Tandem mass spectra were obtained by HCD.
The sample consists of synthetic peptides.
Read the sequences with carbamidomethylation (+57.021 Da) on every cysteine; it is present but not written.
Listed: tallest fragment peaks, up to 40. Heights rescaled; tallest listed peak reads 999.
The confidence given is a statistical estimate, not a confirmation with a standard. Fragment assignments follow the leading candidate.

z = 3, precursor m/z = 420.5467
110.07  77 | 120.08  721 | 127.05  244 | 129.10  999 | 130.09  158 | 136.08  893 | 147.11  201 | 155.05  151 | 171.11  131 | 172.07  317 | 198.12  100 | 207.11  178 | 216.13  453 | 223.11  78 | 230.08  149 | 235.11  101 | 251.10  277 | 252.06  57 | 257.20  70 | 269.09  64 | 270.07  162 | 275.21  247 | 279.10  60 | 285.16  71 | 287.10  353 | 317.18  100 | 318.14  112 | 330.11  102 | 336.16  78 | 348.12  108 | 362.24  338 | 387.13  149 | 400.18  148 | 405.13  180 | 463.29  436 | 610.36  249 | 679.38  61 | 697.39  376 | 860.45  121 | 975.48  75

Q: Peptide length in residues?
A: 11 residues.

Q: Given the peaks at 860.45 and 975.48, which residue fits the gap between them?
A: For a gap of 115.03, the match is aspartate (D), with residue mass 115.03.

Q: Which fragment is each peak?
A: 147.11 y1 | 275.21 y2 | 362.24 y3 | 463.29 y4 | 610.36 y5 | 697.39 y6 | 860.45 y7 | 975.48 y8 | 171.11 b2 | 285.16 b3 | 400.18 b4 | 129.10 y1-H2O | 130.09 y1-NH3 | 257.20 y2-H2O | 679.38 y6-H2O | 172.07 int(GN) | 198.12 int(SK-H2O) | 207.11 int(SF-CO) | 216.13 int(SK) | 223.11 int(YS-CO) | 230.08 int(ND) | 235.11 int(SF) | 251.10 int(YS) | 279.10 int(DY) | 287.10 int(GND) | 317.18 int(TSK) | 318.14 int(SFT-H2O) | 336.16 int(SFT) | 120.08 imm. F | 136.08 imm. Y

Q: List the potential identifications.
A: IGNDYSFTSKK
Reliability: very strong, 99%

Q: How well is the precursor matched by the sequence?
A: The mass error is -0.9 ppm, as the calculated m/z is 420.5471.

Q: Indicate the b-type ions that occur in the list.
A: b2, b3 and b4.

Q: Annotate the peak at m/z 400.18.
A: For m/z 400.18, the assignment is b4: the first 4 residues (IGND), charge 1+.